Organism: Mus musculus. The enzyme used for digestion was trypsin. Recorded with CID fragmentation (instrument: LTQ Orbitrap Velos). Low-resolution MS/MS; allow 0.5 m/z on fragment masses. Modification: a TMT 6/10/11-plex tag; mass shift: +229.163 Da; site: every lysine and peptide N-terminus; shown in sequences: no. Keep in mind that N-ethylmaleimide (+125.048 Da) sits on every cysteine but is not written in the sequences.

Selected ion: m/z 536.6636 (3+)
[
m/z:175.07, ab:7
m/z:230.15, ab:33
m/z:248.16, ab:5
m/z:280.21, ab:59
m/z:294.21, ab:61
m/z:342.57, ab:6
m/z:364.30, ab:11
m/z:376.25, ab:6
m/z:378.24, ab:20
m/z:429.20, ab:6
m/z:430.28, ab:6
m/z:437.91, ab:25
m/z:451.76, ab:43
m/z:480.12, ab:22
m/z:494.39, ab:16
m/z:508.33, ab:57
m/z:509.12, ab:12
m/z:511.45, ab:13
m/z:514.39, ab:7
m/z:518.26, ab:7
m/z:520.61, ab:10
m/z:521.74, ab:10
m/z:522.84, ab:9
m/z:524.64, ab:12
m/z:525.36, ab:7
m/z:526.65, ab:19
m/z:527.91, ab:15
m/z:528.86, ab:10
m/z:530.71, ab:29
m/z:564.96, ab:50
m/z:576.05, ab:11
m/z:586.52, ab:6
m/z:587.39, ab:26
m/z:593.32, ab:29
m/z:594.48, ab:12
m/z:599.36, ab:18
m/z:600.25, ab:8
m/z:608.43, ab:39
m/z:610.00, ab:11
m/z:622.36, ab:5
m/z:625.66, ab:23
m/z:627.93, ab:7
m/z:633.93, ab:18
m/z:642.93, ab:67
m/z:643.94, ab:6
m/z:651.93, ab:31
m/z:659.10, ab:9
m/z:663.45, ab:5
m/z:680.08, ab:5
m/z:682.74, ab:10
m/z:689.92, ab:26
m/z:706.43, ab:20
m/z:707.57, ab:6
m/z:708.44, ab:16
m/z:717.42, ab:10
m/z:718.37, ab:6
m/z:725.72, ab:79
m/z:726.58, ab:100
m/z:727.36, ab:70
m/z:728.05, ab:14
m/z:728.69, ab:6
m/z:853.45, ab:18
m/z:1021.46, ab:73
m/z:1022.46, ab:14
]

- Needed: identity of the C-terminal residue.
  Arginine (R)

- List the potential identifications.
  1) KPAFILSSMR (99%)

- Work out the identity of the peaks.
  [(175.07, "y1+"), (480.12, "y4+"), (593.32, "y5+"), (706.43, "y6+"), (853.45, "y7+"), (1021.46, "y9+"), (511.45, "y9++"), (587.39, "b1+"), (294.21, "b1++"), (378.24, "b3++"), (451.76, "b4++"), (508.33, "b5++"), (564.96, "b6++"), (608.43, "b7++"), (651.93, "b8++"), (717.42, "b9++"), (599.36, "b7-H2O++"), (642.93, "b8-H2O++"), (708.44, "b9-H2O++"), (530.71, "p-H2O+++"), (594.48, "y5+ M+1"), (707.57, "y6+ M+1"), (1022.46, "y9+ M+1")]

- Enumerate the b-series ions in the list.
  b1, b3, b4, b5, b6, b7, b8 and b9.

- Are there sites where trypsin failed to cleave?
  No.